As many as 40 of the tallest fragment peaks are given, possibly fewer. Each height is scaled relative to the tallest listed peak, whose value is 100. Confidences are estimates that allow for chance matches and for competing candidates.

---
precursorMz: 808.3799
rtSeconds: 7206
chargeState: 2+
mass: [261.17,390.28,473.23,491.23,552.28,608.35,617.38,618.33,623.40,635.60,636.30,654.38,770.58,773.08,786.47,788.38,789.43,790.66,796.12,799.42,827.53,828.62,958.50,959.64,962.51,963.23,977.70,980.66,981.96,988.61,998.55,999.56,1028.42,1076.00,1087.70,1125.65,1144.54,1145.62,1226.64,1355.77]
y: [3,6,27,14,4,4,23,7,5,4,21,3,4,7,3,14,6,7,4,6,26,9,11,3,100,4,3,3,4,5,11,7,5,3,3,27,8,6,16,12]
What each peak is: 552.28 y4, 623.40 y5, 962.51 y8, 1125.65 y9, 1226.64 y10, 1355.77 y11, 261.17 b2, 390.28 b3, 491.23 b4, 654.38 b5, 473.23 b4-H2O, 636.30 b5-H2O, 799.42 p-H2O^2
Matches:
* [Delta:H(2)C(2)]-YAETYPELAEEFK | more likely than not, 80%

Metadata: Taxon: Staphylococcus aureus subsp. aureus str. Newman. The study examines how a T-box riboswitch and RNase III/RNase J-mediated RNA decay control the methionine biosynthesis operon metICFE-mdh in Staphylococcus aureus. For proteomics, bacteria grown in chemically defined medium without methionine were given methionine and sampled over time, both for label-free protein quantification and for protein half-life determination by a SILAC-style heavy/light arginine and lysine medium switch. Cleavage enzyme: trypsin. Ions fragmented via CID. Fragment m/z values are accurate only to about 0.5.